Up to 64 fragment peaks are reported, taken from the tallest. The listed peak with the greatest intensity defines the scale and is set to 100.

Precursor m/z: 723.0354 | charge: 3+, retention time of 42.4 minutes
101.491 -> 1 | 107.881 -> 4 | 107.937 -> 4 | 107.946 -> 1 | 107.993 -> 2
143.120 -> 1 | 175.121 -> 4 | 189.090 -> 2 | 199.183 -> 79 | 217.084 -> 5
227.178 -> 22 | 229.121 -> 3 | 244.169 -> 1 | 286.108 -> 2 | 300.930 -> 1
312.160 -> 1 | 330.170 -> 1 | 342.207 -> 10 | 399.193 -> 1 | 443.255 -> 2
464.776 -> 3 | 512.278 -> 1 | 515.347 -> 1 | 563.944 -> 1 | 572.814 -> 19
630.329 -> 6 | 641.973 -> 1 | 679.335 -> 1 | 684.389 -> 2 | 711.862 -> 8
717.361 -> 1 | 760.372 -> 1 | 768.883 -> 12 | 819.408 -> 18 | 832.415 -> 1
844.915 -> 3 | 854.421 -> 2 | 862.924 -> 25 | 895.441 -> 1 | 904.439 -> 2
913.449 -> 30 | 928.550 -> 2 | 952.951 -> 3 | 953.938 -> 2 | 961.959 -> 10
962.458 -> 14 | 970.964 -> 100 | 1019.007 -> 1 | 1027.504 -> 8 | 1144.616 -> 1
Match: LIDTSTNYDSEGAVGEAIRR [99%]
Modified residues: none
Molecular formula: C90H147N27O35
Precursor mass error: +13.4 ppm
Measured neutral mass: 2166.084 Da
Marked peaks: 970.964 (y18++); 199.183 (a2); 913.449 (y17++); 862.924 (y16++); 227.178 (b2); 572.814 (y11++); 819.408 (y15++); 962.458 (y18-NH3++); 768.883 (y14++); 342.207 (b3); 961.959 (y18-H2O++); 1027.504 (y19++); 711.862 (y13++); 630.329 (y12++); 217.084 (int(DT)); 175.121 (y1); 464.776 (y9++); 229.121 (int(ID)); 443.255 (b4); 904.439 (y17-H2O++); 189.090 (int(TS)); 928.550 (y9); 684.389 (y6-NH3); 330.170 (int(IDT)); 1144.616 (y11); 515.347 (y4); 512.278 (b5-H2O); 312.160 (int(IDT-H2O)); 717.361 (prec-NH3+++); 760.372 (y14-NH3++)

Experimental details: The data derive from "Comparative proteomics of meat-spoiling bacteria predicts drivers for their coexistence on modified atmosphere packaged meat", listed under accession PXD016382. Sample conditions: material: bacterial cells; medium: meat simulation medium; time: exponential growth phase. Proteins were cut into peptides with trypsin. Fragmentation by HCD; spectra measured on Q Exactive HF-X.